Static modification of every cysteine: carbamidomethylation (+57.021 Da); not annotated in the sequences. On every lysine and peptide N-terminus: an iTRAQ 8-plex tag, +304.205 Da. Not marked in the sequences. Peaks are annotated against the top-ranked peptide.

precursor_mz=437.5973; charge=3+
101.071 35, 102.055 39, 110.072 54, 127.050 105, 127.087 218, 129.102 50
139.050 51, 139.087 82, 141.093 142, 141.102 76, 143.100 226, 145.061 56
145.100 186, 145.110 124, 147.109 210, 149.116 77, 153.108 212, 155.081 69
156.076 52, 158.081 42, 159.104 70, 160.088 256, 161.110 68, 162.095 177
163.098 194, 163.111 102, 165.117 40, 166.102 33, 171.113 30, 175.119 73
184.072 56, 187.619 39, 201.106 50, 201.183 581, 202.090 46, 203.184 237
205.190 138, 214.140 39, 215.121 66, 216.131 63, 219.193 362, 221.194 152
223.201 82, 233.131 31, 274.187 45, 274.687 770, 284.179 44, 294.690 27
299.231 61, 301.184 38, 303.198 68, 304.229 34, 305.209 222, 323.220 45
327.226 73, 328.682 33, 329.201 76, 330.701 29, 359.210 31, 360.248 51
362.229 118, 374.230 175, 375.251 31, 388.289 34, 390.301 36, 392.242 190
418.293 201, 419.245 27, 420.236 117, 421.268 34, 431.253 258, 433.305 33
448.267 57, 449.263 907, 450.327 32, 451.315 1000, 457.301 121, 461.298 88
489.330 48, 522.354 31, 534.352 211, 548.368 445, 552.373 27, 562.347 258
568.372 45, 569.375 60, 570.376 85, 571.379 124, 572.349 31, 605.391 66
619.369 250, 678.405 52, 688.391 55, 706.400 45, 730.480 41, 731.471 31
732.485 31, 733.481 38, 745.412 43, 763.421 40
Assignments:
| m/z | ion |
|---|---|
| 451.315 | y1 |
| 449.263 | b2 |
| 274.687 | y2++ |
| 548.368 | y2 |
| 431.253 | b2-H2O |
| 562.347 | b3 |
| 619.369 | b4 |
| 305.209 | cleaved tag |
| 534.352 | a3 |
| 392.242 | b1 |
| 303.198 | y3++ |
| 605.391 | y3 |
| 688.391 | b5-H2O |
| 678.405 | a5 |
| 706.400 | b5 |
| 745.412 | b6-H2O |
| 763.421 | b6 |
| 421.268 | a2 |
| 433.305 | y1-H2O |
Best match: SGLGSGPK (99%)
Formula: C43[13C]14H99N15[15N]2O17
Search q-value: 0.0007
From protein: Glutathione S-transferase 3, mitochondrial (MGST3, O14880)
Location: 142-149
Protein's organism: Homo sapiens
Observed mass: 1309.770 Da

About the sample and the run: Species of origin: Homo sapiens. Sample details: material: uterosacral ligament connective tissue. Protease for the digest: trypsin. Spectra were acquired on Q Exactive.